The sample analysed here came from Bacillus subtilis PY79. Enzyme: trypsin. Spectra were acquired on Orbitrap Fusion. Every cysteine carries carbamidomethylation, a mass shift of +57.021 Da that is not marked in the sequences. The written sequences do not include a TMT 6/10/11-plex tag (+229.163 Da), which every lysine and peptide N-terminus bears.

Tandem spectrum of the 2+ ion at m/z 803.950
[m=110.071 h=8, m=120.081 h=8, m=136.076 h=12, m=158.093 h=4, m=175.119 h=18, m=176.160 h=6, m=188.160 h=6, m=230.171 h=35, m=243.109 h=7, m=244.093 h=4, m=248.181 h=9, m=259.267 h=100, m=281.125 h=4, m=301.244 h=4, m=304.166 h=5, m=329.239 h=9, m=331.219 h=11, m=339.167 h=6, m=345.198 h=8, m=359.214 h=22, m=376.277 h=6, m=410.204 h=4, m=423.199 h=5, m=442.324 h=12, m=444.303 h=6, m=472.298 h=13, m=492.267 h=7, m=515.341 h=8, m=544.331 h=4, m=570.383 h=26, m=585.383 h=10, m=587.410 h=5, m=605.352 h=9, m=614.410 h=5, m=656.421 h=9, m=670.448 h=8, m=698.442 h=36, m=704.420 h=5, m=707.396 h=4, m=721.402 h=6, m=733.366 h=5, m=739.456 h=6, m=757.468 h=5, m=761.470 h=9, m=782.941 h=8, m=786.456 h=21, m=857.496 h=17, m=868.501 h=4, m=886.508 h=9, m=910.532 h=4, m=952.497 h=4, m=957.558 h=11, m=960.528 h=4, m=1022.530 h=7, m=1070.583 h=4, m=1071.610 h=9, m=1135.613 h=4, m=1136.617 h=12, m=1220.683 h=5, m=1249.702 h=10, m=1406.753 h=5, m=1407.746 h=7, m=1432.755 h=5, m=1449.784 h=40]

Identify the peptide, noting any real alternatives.
  EILATEAQLSFR (high, 99%)

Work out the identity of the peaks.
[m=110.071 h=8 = ?, m=120.081 h=8 = Imm-F, m=136.076 h=12 = ?, m=158.093 h=4 = y1-NH3, m=175.119 h=18 = y1, m=176.160 h=6 = ?, m=188.160 h=6 = ?, m=230.171 h=35 = intact tag, m=243.109 h=7 = ?, m=244.093 h=4 = ?, m=248.181 h=9 = ?, m=259.267 h=100 = ?, m=281.125 h=4 = ?, m=301.244 h=4 = ?, m=304.166 h=5 = ?, m=329.239 h=9 = ?, m=331.219 h=11 = a1, m=339.167 h=6 = ?, m=345.198 h=8 = ?, m=359.214 h=22 = b1, m=376.277 h=6 = ?, m=410.204 h=4 = ?, m=423.199 h=5 = ?, m=442.324 h=12 = ?, m=444.303 h=6 = a2, m=472.298 h=13 = b2, m=492.267 h=7 = ?, m=515.341 h=8 = ?, m=544.331 h=4 = ?, m=570.383 h=26 = ?, m=585.383 h=10 = b3, m=587.410 h=5 = ?, m=605.352 h=9 = ?, m=614.410 h=5 = ?, m=656.421 h=9 = b4, m=670.448 h=8 = ?, m=698.442 h=36 = ?, m=704.420 h=5 = ?, m=707.396 h=4 = ?, m=721.402 h=6 = y6, m=733.366 h=5 = ?, m=739.456 h=6 = b5-H2O, m=757.468 h=5 = b5, m=761.470 h=9 = ?, m=782.941 h=8 = ?, m=786.456 h=21 = ?, m=857.496 h=17 = ?, m=868.501 h=4 = b6-H2O, m=886.508 h=9 = b6, m=910.532 h=4 = ?, m=952.497 h=4 = ?, m=957.558 h=11 = b7, m=960.528 h=4 = ?, m=1022.530 h=7 = y9, m=1070.583 h=4 = ?, m=1071.610 h=9 = ?, m=1135.613 h=4 = y10, m=1136.617 h=12 = ?, m=1220.683 h=5 = ?, m=1249.702 h=10 = ?, m=1406.753 h=5 = ?, m=1407.746 h=7 = ?, m=1432.755 h=5 = ?, m=1449.784 h=40 = ?]

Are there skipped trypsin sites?
Missed cleavages: none.

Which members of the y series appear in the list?
y1, y6, y9 and y10.

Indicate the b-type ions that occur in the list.
b1, b2, b3, b4, b5, b6 and b7.